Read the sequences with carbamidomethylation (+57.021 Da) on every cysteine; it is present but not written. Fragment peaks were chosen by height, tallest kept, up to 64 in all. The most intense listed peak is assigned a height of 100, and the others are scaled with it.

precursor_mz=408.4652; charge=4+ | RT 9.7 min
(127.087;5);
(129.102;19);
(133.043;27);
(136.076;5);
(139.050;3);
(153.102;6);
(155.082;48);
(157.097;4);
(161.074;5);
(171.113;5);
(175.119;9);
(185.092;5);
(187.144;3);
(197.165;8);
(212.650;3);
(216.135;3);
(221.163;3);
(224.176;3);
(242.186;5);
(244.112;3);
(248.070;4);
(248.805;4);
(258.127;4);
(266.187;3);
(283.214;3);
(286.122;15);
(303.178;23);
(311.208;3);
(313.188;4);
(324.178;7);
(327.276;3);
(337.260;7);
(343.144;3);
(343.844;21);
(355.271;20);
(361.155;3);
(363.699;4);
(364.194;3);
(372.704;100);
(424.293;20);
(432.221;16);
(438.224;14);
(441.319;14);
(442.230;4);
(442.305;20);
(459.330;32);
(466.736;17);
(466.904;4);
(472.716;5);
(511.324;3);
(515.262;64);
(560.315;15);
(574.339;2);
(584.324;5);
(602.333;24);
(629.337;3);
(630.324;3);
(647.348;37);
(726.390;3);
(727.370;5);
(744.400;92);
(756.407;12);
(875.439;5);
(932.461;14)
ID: KLISCPGMPSKEQR (secure, 99%)
Mods: only the fixed ones
Elemental formula: C68H119N21O21S2
Monoisotopic mass: 1629.8331 Da
Mass error: -0.8 ppm
Intensity explained: 85%
Bonds covered: 12 of 13
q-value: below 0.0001
Protein: ATP-dependent RNA helicase DDX4 (Ddx4, Q61496)
Residues: 435-448
Species: Mus musculus
Fragment ions:
372.70 → y6++
744.40 → y6
515.26 → y9++
155.08 → internal PG
647.35 → y5
133.04 → immonium C(cam)
602.33 → b5
303.18 → y2
343.84 → y9+++
424.29 → b4-H2O
442.31 → b4
355.27 → b3
466.74 → y8++
432.22 → y3
286.12 → internal PGM
560.32 → y4
438.22 → y7++
932.46 → y8
756.41 → b7
175.12 → y1
337.26 → b3-H2O
324.18 → y5++
242.19 → b2
727.37 → y6-NH3
185.09 → internal PS
875.44 → y7
127.09 → internal PG-CO
584.32 → b5-H2O
248.81 → y6+++
248.07 → internal SC
363.70 → y6-H2O++
157.10 → internal PS-CO
313.19 → internal PSK
442.23 → internal PSKE
212.65 → b4-H2O++
364.19 → y6-NH3++
224.18 → b2-H2O
343.14 → internal ISC-H2O
216.14 → internal SK
327.28 → a3
726.39 → y6-H2O
629.34 → y5-H2O
630.32 → y5-NH3
361.16 → internal ISC
574.34 → a5

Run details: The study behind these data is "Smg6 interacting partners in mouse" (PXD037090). This sample is of Mus musculus origin. Adult mouse testis lysate in nondenaturing buffer; IP with anti-SMG6, anti-SMG7 or rabbit IgG on Dynabeads Protein G; washed; nanoLC (C18, 30 min gradient) Orbitrap MS with HCD data-dependent acquisition. Experimental condition: material: chromatoid body from testis; genotype: control (Smg6 floxed, Ngn3-Cre negative); extract: DDX4 immunoprecipitation (chromatoid body isolation). Protease: trypsin. Instrument and fragmentation method: LTQ Orbitrap Elite, HCD.